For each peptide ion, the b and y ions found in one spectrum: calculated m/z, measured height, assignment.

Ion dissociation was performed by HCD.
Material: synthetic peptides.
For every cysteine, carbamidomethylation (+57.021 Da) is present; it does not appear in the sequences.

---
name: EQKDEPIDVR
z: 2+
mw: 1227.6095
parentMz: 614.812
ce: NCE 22
mz_array: [175.119, 258.108, 274.187, 386.203, 389.214, 486.261, 501.230, 550.291, 599.351, 630.273, 728.394, 843.421, 955.437, 971.516, 1054.505]
intensity_array: [5, 11, 100, 3, 4, 24, 5, 23, 29, 10, 12, 26, 39, 14, 1]
assignment: ["y1", "b2", "y2", "b3", "y3", "y8^2", "b4", "y9^2", "y5", "b5", "y6", "y7", "b8", "y8", "b9"]

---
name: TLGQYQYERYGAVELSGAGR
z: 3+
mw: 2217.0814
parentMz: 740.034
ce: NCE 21
mz_array: [215.139, 232.140, 272.160, 303.178, 360.199, 394.717, 400.219, 430.235, 447.231, 540.278, 560.315, 563.282, 570.278, 618.328, 651.809, 680.320, 682.849, 689.358, 691.341, 715.839, 764.381, 765.373, 788.426, 828.410, 829.894, 854.404, 859.463, 886.436, 909.942, 916.485, 929.952, 958.463, 973.971, 983.447, 993.981, 1002.482, 1059.024, 1079.548, 1139.548, 1430.670]
intensity_array: [34, 2, 3, 2, 22, 5, 11, 1, 28, 1, 19, 6, 3, 6, 4, 6, 7, 38, 5, 24, 17, 28, 18, 21, 22, 2, 4, 17, 37, 5, 12, 2, 6, 1, 6, 100, 3, 3, 1, 3]
assignment: ["b2", "y2", "b3", "y3", "y4", "y8^2", "b4", "y9^2", "y5", "y11^2", "y6", "b5", "b9^2", "y12^2", "b10^2", "b11^2", "y13^2", "y7", "b6", "b12^2", "y14^2", "b13^2", "y8", "y15^2", "b14^2", "b7", "y9", "b15^2", "y16^2", "y10", "b16^2", "b17^2", "y17^2", "b8", "b18^2", "y18^2", "y19^2", "y11", "b9", "b12"]

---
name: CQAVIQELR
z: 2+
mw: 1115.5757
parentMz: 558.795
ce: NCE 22
mz_array: [175.119, 288.203, 289.096, 329.698, 360.134, 379.232, 414.751, 417.246, 459.202, 478.780, 545.304, 572.286, 658.388, 700.345, 757.457, 828.494, 942.471, 956.552]
intensity_array: [10, 15, 77, 1, 60, 1, 1, 13, 45, 4, 50, 13, 95, 4, 49, 100, 3, 3]
assignment: ["y1", "y2", "b2", "y5^2", "b3", "y6^2", "y7^2", "y3", "b4", "y8^2", "y4", "b5", "y5", "b6", "y6", "y7", "b8", "y8"]

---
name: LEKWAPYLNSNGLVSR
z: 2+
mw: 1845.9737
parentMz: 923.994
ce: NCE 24
mz_array: [175.119, 243.134, 262.151, 361.219, 371.229, 531.325, 557.308, 610.325, 628.345, 645.368, 645.844, 725.398, 732.400, 738.883, 802.931, 846.443, 867.452, 888.461, 959.527, 1001.545, 1115.588, 1122.590, 1202.620, 1219.643, 1290.680, 1476.759, 1585.837, 1604.854, 1672.869]
intensity_array: [2, 5, 5, 3, 12, 2, 29, 7, 59, 1, 1, 2, 4, 1, 27, 9, 4, 3, 5, 4, 1, 4, 3, 100, 38, 18, 1, 1, 1]
assignment: ["y1", "b2", "y2", "y3", "b3", "y5", "b4", "y11^2", "b5", "y6", "y12^2", "b6", "y7", "y13^2", "y14^2", "y8", "y15^2", "b7", "y9", "b8", "b9", "y10", "b10", "y11", "y12", "y13", "b14", "y14", "b15"]

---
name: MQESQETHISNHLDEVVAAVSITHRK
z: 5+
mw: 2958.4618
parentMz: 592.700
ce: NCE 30
mz_array: [147.113, 260.106, 271.164, 303.214, 327.706, 371.222, 389.149, 420.756, 440.273, 456.275, 491.793, 541.320, 541.327, 558.981, 590.862, 626.948, 654.405, 663.701, 709.387, 712.896, 741.437, 743.070, 769.438, 786.084, 840.505, 886.426, 911.542, 938.505, 939.918, 982.579, 989.452, 1081.648]
intensity_array: [24, 44, 17, 9, 10, 34, 5, 9, 24, 5, 14, 100, 100, 5, 5, 5, 31, 11, 19, 50, 94, 5, 18, 4, 26, 12, 20, 8, 17, 21, 5, 5]
assignment: ["y1", "b2", "y4^2", "y2", "y5^2", "y6^2", "b3", "y7^2", "y3", "y8^2", "y9^2", "y4", "y10^2", "y15^3", "y11^2", "b16^3", "y5", "y18^3", "y19^3", "y13^2", "y6", "y20^3", "y14^2", "y21^3", "y7", "b24^3", "y8", "y17^2", "b16^2", "y9", "b17^2", "y10"]

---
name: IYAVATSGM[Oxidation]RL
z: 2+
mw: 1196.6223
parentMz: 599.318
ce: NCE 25
mz_array: [132.102, 277.155, 288.203, 348.192, 376.192, 425.726, 435.238, 447.260, 461.245, 492.260, 518.297, 533.771, 542.776, 579.292, 619.345, 680.340, 706.377, 751.377, 763.398, 850.445, 910.434, 921.482, 1066.535, 1084.546]
intensity_array: [1, 59, 2, 67, 2, 3, 2, 20, 5, 15, 10, 6, 7, 24, 3, 55, 1, 100, 1, 41, 1, 85, 1, 10]
assignment: ["y1", "b2", "y2", "b3", "y7^2", "y8^2", "y3", "b4", "y9^2", "y4", "b5", "b10^2", "y10^2", "y5", "b6", "y6", "b7", "y7", "b8", "y8", "b9", "y9", "b10", "y10"]

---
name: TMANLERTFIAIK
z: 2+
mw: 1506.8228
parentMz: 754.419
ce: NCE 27
mz_array: [147.113, 233.095, 260.197, 331.234, 444.318, 532.763, 589.305, 602.856, 624.824, 638.375, 703.895, 917.451, 977.578, 1064.519, 1177.603, 1204.705, 1248.641, 1275.742, 1361.725]
intensity_array: [61, 18, 43, 44, 6, 13, 39, 4, 48, 25, 12, 4, 5, 22, 48, 4, 100, 14, 55]
assignment: ["y1", "b2", "y2", "y3", "y4", "b9^2", "b10^2", "y10^2", "b11^2", "y11^2", "y12^2", "b8", "y8", "b9", "b10", "y10", "b11", "y11", "b12"]

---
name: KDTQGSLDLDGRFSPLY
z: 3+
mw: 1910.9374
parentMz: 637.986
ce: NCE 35
mz_array: [173.092, 182.081, 244.129, 295.165, 309.148, 345.177, 392.218, 423.204, 473.235, 479.250, 479.746, 530.257, 617.289, 643.820, 648.335, 717.355, 730.373, 760.871, 809.397, 834.915, 839.441, 845.400, 865.939, 954.468, 958.484, 1067.552, 1073.511, 1182.579]
intensity_array: [1, 100, 6, 10, 2, 2, 7, 2, 2, 1, 1, 2, 7, 6, 1, 6, 4, 42, 9, 1, 3, 12, 19, 5, 1, 1, 3, 1]
assignment: ["b3^2", "y1", "b2", "y2", "b6^2", "b3", "y3", "b8^2", "b4", "y4", "b9^2", "b5", "b6", "b12^2", "y11^2", "b13^2", "b7", "b14^2", "b15^2", "y15^2", "y7", "b8", "b16^2", "y8", "b9", "y9", "b10", "y10"]

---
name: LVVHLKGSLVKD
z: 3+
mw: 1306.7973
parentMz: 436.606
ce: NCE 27
mz_array: [134.045, 213.160, 262.140, 474.305, 498.795, 548.330, 597.864, 618.346, 834.520, 859.525]
intensity_array: [24, 24, 21, 5, 41, 100, 43, 12, 14, 16]
assignment: ["y1", "b2", "y2", "b9^2", "y9^2", "y10^2", "y11^2", "y6", "b8", "y8"]

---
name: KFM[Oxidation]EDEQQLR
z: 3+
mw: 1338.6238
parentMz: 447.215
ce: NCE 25
mz_array: [175.119, 212.107, 272.664, 276.171, 276.628, 288.203, 334.141, 398.663, 416.262, 423.206, 544.320, 552.249, 667.276, 673.363, 788.390, 796.318, 924.377]
intensity_array: [42, 2, 8, 9, 5, 57, 7, 10, 100, 28, 58, 22, 59, 13, 2, 31, 9]
assignment: ["y1", "b3^2", "y4^2", "b2", "b4^2", "y2", "b5^2", "b6^2", "y3", "b3", "y4", "b4", "b5", "y5", "y6", "b6", "b7"]

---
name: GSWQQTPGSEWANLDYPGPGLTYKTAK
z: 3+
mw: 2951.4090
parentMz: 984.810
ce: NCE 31
mz_array: [145.061, 147.113, 218.150, 319.198, 331.140, 447.293, 459.199, 489.785, 518.295, 566.822, 587.257, 610.356, 648.353, 688.305, 711.404, 762.409, 819.430, 824.488, 854.949, 881.509, 947.989, 978.562, 1035.583, 1132.636, 1133.063, 1183.587, 1247.616, 1295.699, 1410.726, 1523.810, 1637.853, 1708.891]
intensity_array: [2, 9, 5, 19, 12, 14, 18, 14, 6, 40, 10, 13, 9, 15, 17, 2, 2, 3, 2, 3, 3, 18, 18, 100, 40, 10, 2, 32, 19, 7, 8, 5]
assignment: ["b2", "y1", "y2", "y3", "b3", "y4", "b4", "y9^2", "y10^2", "y11^2", "b5", "y5", "y12^2", "b6", "y6", "y14^2", "y15^2", "y7", "y16^2", "y8", "y17^2", "y9", "y10", "y11", "y21^2", "y22^2", "y23^2", "y12", "y13", "y14", "y15", "y16"]